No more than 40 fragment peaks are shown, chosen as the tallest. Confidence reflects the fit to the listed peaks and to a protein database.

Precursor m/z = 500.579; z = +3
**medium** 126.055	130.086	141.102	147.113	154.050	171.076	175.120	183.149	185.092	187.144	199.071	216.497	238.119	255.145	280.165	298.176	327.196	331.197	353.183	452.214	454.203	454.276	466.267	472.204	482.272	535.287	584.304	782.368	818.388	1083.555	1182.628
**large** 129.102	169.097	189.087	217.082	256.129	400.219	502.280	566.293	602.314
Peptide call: SEPASPISEPSSPSK (confidence 0.90)
Matched intensity: 64%
Protein: Uncharacterized protein (LOC100827723, I1IQE0)
Precursor neutral mass: 1498.715 Da
Annotated peaks:
  189.087 a2
  602.314 y6
  217.082 b2
  400.219 y4-H2O
  256.129 int. PAS
  129.102 y1-H2O
  169.097 int. PA
  584.304 y6-H2O
  818.388 y8
  141.102 int. PA-CO
  466.267 int. PASPI
  298.176 int. SPI
  185.092 int. SP
  472.204 b5
  280.165 int. SPI-H2O
  147.113 y1
  130.086 y1-NH3
  199.071 b2-H2O
  331.197 y3
  238.119 int. PAS-H2O
  353.183 int. PASP

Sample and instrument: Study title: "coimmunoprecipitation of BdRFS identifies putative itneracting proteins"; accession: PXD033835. The biological source of the sample is Brachypodium distachyon. Sample conditions: material: leaf; health: healthy; extract: co-immunoprecipitation eluate, in-gel trypsin digest. The protease used was trypsin. Measurements were performed with Q Exactive HF as the instrument. Fragments with a clear isotope pattern were recalculated as singly charged ions.